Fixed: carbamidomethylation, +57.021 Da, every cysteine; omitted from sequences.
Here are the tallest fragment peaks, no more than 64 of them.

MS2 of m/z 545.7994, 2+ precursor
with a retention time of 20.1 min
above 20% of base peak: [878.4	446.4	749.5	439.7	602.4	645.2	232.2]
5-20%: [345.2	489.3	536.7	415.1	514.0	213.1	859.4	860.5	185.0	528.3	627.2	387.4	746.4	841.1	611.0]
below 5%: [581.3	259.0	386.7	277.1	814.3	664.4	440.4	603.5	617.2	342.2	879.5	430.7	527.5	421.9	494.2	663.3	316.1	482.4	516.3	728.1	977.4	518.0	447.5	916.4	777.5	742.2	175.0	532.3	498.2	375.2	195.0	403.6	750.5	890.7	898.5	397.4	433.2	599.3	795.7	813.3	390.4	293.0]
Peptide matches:
1) LVEM[Oxidation]GVTLGR: high
Precursor error: -0.9 ppm | Explained intensity: 75% | Measured neutral mass: 1089.584 Da
Annotated peaks: y8 = 878.4, y4 = 446.4, y7 = 749.5, y8²⁺ = 439.7, y6 = 602.4, b6 = 645.2, y2 = 232.2, y3 = 345.2, b4 = 489.3, p-H2O²⁺ = 536.7, b2 = 213.1, b8 = 859.4, b6-H2O = 627.2, b7 = 746.4, y6 isotope = 603.5, b3 = 342.2, y8 isotope = 879.5, y5-H2O = 527.5, y9 = 977.4, y4 isotope = 447.5, y7 isotope = 750.5

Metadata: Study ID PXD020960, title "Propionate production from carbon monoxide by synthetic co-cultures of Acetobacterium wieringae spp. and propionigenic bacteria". Species listed for the study: Acetobacterium wieringae and Anaerotignum neopropionicum DSM 3847. Sample conditions: strain: Acetobacterium wieringae strain JM + Anaerotignum neopropionicum DSM 3847; material: cell pellet; treatment: carbon monoxide with 20 mM acetate; medium: basal medium with 1 mM formate, 0.1 g/L yeast extract, 20 mM acetate, CO/N2/CO2 (50:30:20) headspace; time: day 4; extract: SDS lysate, in-gel trypsin digest; fraction: gel slice 1. The protein sample was treated with trypsin for digestion. Spectra were recorded on LTQ Orbitrap using CID fragmentation. Low-resolution MS/MS; allow 0.5 m/z on fragment masses.